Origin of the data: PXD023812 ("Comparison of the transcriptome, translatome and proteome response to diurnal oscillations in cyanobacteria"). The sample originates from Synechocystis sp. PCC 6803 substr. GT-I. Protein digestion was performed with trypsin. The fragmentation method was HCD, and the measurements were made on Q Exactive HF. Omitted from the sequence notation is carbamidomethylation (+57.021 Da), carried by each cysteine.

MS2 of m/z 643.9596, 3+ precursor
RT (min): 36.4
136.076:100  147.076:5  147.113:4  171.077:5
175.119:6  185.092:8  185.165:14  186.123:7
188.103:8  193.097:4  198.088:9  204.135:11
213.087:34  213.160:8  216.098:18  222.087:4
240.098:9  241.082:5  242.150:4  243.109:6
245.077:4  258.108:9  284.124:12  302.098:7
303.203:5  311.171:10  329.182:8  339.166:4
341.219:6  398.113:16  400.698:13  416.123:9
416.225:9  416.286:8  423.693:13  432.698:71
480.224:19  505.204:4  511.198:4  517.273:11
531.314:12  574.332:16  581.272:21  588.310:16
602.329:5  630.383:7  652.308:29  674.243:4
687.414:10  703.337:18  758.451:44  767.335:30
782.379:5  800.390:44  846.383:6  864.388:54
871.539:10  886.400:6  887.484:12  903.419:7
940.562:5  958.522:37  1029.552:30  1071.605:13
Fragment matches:
136.076,Imm-Y
432.698,y8++
864.388,y8
800.390,y8-CH4SO
213.087,int(PD)
767.335,y7
652.308,y6
581.272,y5
480.224,y4
703.337,y7-CH4SO
588.310,y6-CH4SO
574.332,a5
185.165,a2
423.693,y8-H2O++
400.698,y8-CH4SO++
284.124,int(PDA)
517.273,y5-CH4SO
416.225,y4-CH4SO
213.160,b2
185.092,int(PD-CO)
302.098,int(DEG)
903.419,b8
175.119,y1
243.109,int(QN)
341.219,b3
886.400,b8-NH3
602.329,b5
505.204,int(QNFD)
245.077,int(DE)
242.150,int(IQ)
Likeliest peptide: VIQNFDEGYPDATGTM(+15.99)R
Match probability: 99%
Formula: C82H124N22O30S | Precursor error: -0.2 ppm | Matched intensity: 63% | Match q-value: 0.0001 | Observed mass: 1928.857 Da